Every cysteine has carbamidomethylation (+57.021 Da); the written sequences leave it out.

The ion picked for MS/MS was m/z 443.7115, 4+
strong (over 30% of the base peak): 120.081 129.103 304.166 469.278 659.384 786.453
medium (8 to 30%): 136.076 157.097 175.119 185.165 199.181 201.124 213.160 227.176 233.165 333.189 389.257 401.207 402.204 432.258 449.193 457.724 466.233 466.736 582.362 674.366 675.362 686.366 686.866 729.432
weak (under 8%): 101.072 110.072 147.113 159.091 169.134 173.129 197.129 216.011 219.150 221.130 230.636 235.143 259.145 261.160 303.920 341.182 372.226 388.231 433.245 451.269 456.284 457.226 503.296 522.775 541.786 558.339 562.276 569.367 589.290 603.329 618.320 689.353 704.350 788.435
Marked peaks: y3 432.258, immonium Y 136.076, a2 201.124, y1 175.119, y4 503.296, y5 618.320, immonium W 159.091
Proposed peptides:
1. DIRPYCYWDAEKR (confidence 90%)
Chemical formula: C79H114N22O23S; Theoretical neutral mass: 1770.8148 Da; Mass error: +1.2 ppm; From protein: Aspartate aminotransferase, cytoplasmic (Got1, P05201); Position in protein: 155-167; Order not fixed by the main ion series: D1-W8, E11-K12
Likely interfering peptide: VGFLPPAGK/2 at m/z 443.26, with y1 147.113, b2 157.097, b3 304.166, y4 372.226, y5 469.278, y6 582.362, y7 729.432, y8 786.453

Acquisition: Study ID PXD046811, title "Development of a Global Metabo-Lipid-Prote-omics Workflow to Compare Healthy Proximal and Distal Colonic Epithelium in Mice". The sample was sourced from Mus musculus. Sample conditions: genotype: wild type; health: healthy. Digestion was done with trypsin. Fragmentation was carried out by HCD, with Q Exactive HF-X as the instrument.